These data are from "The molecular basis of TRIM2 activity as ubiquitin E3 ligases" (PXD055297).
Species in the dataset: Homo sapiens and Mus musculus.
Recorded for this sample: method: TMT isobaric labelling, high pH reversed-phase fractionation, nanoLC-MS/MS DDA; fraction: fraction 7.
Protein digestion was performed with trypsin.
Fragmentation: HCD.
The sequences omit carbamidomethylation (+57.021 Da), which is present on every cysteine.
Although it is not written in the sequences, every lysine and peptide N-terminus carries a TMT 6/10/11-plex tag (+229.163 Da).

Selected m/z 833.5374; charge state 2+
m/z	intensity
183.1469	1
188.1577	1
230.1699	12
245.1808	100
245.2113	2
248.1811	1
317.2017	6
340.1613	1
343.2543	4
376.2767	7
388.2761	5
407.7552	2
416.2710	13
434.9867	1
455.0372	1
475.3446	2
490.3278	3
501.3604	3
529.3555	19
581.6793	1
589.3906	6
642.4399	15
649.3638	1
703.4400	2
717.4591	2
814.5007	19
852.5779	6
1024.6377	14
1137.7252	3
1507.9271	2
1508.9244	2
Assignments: 230.17 whole tag, 317.20 b1, 340.16 internal-PQN, 376.28 y1, 388.28 a2, 407.76 y5 2+, 416.27 b2, 475.34 y2, 501.36 a3, 529.36 b3, 589.39 y3, 642.44 b4, 649.36 internal-PLPQNV, 814.50 y5, 852.58 b6, 1024.64 y7, 1137.73 y8
Assignment: SVILPLPQNVK [near certain]
Chemical formula: C72[13C]8H138N16[15N]2O19
Monoisotopic mass: 1665.0595 Da
Precursor error: +0.5 ppm
Explained intensity: 52%
Bond coverage: 8 of 10
Precursor neutral mass: 1665.060 Da